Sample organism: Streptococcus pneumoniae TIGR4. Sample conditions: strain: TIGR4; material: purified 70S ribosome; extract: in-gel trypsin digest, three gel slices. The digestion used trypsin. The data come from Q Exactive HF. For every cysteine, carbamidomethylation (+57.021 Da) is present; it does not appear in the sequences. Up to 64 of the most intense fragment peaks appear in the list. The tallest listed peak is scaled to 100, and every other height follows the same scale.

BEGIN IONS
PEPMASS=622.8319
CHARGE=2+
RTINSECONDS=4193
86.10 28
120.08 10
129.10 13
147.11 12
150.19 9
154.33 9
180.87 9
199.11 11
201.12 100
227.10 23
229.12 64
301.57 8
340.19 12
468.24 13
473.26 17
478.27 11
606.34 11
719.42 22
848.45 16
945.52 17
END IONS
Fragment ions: a2+ at 201.12 | b2+ at 229.12 | imm L/I at 86.10 | internal PE at 227.10 | y6+ at 719.42 | y8+ at 945.52 | y8++ at 473.26 | y7+ at 848.45 | y1-H2O+ at 129.10 | y1+ at 147.11 | internal PEI at 340.19 | y5+ at 606.34 | y4+ at 478.27
Possible sequences:
#1 DLAPEIQAM(+15.99)IK, likely, 80%
#2 DLAPEIQSMIK, unlikely, 10%
Observed mass: 1243.649 Da